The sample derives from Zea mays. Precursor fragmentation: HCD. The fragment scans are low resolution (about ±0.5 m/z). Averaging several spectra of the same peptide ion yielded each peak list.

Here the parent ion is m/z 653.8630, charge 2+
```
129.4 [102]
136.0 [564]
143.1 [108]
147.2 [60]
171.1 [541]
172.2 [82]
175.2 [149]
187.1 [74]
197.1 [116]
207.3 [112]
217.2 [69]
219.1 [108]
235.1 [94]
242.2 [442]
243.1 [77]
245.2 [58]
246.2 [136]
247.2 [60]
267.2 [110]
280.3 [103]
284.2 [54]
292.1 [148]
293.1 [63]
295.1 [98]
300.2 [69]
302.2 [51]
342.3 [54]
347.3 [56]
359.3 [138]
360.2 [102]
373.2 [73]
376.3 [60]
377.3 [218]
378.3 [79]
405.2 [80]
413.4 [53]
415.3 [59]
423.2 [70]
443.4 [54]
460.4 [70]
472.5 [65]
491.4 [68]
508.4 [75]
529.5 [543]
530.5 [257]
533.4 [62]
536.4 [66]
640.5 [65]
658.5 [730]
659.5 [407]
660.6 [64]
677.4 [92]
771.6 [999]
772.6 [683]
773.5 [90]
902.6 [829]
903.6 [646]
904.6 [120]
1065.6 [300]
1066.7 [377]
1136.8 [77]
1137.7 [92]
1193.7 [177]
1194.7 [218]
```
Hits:
#1 LGAYMLEGLIAR (prob. 99%)
Mods: none
Elemental formula: C59H99N15O16S
Cleavages seen: 11 of 11
Peak identities: {"136.0": "Imm-Y", "143.1": "a2", "171.1": "b2", "175.2": "y1", "242.2": "b3", "246.2": "y2", "342.3": "y3-NH3", "359.3": "y3", "377.3": "a4", "405.2": "b4", "472.5": "y4", "508.4": "a5", "529.5": "y5", "530.5": "y5 M+1", "533.4": "y9 2+", "536.4": "b5", "640.5": "y6-H2O", "658.5": "y6", "659.5": "y6 M+1", "771.6": "y7", "902.6": "y8", "1065.6": "y9", "1136.8": "y10", "1193.7": "y11"}